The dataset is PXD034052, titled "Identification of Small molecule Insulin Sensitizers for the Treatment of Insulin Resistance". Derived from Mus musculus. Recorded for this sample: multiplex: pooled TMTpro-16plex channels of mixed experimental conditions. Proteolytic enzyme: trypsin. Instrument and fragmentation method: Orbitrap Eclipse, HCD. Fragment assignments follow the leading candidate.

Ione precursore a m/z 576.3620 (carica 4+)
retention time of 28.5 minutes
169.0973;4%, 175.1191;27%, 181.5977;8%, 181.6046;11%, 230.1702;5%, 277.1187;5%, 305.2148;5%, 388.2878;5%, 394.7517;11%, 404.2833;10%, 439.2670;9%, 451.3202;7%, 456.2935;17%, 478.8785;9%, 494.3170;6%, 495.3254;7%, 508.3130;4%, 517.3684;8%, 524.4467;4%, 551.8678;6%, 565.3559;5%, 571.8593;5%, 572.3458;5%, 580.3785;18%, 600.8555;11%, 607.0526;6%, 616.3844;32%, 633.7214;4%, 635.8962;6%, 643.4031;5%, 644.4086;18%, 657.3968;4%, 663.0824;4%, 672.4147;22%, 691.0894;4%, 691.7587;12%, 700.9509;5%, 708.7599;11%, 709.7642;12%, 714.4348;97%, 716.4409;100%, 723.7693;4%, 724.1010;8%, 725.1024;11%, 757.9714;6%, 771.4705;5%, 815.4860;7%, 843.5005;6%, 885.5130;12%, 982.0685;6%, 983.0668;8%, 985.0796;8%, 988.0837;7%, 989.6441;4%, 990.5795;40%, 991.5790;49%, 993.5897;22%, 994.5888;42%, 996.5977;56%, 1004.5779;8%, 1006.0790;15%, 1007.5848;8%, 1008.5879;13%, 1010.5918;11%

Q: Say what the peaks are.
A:
175.1191,y1+
305.2148,intact tag
394.7517,b4++
404.2833,b1+
439.2670,y4-NH3+
456.2935,y4+
495.3254,y6++
508.3130,b6++
517.3684,b2+
551.8678,y7++
571.8593,precursor-H2O++++
572.3458,b7++
580.3785,y8++
600.8555,b8++
616.3844,b11+++
633.7214,y14+++
635.8962,y9-NH3++
644.4086,y9++
657.3968,b9++
672.4147,b13+++
700.9509,y10++
757.9714,y11++
771.4705,b4-NH3+
815.4860,y12++
885.5130,b5-NH3+
989.6441,y6+

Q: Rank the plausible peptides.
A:
1. (tmtpro)-VLRDNIQGITK(tmtpro)PAIR (firm)

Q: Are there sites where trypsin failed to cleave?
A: Missed cleavages: 1; C-terminal to R3.

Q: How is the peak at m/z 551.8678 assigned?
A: m/z 551.8678 is y7++: the last 7 residues (ITKPAIR), charge 2+.

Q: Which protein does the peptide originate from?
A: Histone H4 (H4c1, P62806), residues 22 to 36.